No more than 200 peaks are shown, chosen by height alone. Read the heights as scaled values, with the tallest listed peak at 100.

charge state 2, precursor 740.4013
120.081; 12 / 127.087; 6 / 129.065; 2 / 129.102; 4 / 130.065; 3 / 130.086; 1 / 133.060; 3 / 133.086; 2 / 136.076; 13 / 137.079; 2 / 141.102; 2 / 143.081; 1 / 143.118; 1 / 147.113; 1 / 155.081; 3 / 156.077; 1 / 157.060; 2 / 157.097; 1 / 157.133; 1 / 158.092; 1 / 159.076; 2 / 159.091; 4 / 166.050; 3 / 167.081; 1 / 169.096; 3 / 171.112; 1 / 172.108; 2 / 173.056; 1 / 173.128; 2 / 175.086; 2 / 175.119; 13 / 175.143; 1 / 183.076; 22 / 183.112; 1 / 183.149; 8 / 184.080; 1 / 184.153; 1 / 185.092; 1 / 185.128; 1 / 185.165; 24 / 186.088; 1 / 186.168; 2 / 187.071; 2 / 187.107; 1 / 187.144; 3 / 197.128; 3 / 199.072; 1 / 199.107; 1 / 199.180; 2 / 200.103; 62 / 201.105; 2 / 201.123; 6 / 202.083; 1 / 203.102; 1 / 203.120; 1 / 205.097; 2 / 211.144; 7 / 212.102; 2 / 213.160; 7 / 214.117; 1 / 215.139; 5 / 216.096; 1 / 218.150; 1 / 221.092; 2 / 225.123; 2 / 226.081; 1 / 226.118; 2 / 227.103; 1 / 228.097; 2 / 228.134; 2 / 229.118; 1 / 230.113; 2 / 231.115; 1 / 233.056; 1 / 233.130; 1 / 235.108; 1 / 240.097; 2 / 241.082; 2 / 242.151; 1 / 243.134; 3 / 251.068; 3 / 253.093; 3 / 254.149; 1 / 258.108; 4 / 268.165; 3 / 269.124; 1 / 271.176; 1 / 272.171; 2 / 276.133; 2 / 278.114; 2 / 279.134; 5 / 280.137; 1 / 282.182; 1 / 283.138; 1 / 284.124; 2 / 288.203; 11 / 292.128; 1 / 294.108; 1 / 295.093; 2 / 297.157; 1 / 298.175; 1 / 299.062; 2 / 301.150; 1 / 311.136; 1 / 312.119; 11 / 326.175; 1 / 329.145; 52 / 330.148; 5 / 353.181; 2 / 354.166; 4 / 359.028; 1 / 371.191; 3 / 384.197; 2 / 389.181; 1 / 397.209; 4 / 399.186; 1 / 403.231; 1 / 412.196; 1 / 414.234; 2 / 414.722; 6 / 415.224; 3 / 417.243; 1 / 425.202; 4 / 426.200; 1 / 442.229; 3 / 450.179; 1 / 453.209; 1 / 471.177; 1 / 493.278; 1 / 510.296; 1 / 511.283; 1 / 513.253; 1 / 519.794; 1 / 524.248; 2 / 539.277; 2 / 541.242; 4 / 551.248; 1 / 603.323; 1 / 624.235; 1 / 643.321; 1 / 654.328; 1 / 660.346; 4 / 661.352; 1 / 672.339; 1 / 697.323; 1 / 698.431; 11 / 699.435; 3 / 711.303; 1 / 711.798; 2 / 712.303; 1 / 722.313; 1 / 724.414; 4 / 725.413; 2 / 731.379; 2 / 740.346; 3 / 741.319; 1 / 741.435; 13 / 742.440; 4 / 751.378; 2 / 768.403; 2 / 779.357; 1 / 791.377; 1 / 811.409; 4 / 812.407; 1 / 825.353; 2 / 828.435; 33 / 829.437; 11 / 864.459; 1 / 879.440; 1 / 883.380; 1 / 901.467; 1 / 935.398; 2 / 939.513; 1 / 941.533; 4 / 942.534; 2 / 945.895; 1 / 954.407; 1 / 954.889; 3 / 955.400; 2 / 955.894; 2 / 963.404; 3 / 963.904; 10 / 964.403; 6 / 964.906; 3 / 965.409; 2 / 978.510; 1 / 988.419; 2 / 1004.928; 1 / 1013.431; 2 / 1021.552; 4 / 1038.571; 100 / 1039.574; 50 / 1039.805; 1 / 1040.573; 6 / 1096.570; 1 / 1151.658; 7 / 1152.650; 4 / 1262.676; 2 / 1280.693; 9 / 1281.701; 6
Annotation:
175.119: y1 +R
288.203: y2 +I
417.243: y3 +E
603.323: y4 +W
660.346: y5 +G
731.379: y6 +A
828.435: y7 +P
414.722: y7 2+
1038.571: y9 +PL
519.794: y9 2+
1151.658: y10 +L
1280.693: y11 +E
200.103: b2 +AQ
329.145: b3 +E
442.229: b4 +L
539.277: b5 +P
158.092: y1-NH3
271.176: y2-NH3
643.321: y5-NH3
811.409: y7-NH3
1021.552: y9-NH3
1262.676: y11-H2O
183.076: b2-NH3
311.136: b3-H2O
312.119: b3-NH3
425.202: b4-NH3
172.108: a2
301.150: a3
414.234: a4
511.283: a5
129.065: int. AG
141.102: int. PA-CO
169.096: int. PA
183.149: int. LP-CO
211.144: int. LP
215.139: int. EL-CO
225.123: int. EL-H2O
226.118: int. PAG
230.113: int. QE-CO
240.097: int. QE-H2O
243.134: int. EL
258.108: int. QE
282.182: int. LPA
353.181: int. QEL-H2O
371.191: int. QEL
412.196: int. PAGW
541.242: int. PAGWE
654.328: int. PAGWEI
159.091: imm(W)
184.080: b2-NH3 M+1
184.153: int. LP-CO M+1
201.105: b2 M+1
330.148: b3 M+1
415.224: y7 2+ M+1
661.352: y5 M+1
812.407: y7-NH3 M+1
829.437: y7 M+1
1039.574: y9 M+1
1040.573: y9 M+2
1281.701: y11 M+1
Best match: AQELPLPAGWEIR [99%]
Calculated mass: 1478.7882 Da | Precursor mass error: -0.1 ppm | Intensity explained: 61% | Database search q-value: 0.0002

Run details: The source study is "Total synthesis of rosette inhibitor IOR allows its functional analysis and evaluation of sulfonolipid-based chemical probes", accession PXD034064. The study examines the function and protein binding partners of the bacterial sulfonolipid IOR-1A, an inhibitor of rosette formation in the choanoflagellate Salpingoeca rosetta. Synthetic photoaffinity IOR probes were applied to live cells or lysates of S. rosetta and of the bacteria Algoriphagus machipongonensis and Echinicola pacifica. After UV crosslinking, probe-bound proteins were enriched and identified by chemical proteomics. Digestion was done with trypsin.